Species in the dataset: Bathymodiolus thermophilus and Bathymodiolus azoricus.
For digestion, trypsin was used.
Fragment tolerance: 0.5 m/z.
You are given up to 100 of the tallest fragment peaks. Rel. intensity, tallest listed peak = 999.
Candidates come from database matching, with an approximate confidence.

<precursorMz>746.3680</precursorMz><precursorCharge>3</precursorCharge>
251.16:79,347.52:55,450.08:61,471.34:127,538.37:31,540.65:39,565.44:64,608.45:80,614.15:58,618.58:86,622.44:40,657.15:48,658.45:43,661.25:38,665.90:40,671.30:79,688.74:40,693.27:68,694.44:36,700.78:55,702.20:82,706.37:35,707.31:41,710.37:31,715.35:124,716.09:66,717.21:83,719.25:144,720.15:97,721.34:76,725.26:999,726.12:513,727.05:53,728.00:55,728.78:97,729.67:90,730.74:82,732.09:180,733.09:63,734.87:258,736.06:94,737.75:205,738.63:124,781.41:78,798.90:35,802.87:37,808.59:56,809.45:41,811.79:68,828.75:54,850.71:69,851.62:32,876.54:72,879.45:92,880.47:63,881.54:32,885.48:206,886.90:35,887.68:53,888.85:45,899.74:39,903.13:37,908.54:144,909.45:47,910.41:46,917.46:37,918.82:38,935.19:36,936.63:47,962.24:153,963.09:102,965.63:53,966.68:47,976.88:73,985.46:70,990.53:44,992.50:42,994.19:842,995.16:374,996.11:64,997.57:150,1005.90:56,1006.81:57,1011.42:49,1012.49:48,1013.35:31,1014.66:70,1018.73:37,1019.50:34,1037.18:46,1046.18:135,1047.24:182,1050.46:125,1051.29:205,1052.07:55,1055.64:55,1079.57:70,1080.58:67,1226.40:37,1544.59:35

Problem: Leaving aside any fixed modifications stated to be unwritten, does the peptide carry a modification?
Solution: Yes. To report: oxidation on M8.

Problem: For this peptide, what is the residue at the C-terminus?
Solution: The residue is lysine (K).

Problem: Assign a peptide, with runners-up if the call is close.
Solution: HLGDDVNM(+15.99)LFSLADKTTTDK
Confidence in the match: 0.99

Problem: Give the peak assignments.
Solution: 251.16 b2, 538.37 b5, 693.27 y6, 694.44 y6 iso1, 715.35 b13 2+, 734.87 y13-H2O 2+, 879.45 y8, 880.47 y8 iso1, 965.63 y17 2+, 992.50 y9, 994.19 y18 2+, 1011.42 b9, 1046.18 b19 2+, 1050.46 y19 2+, 1079.57 y10, 1544.59 b14

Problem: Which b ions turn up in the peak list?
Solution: b2, b5, b9, b13, b14 and b19.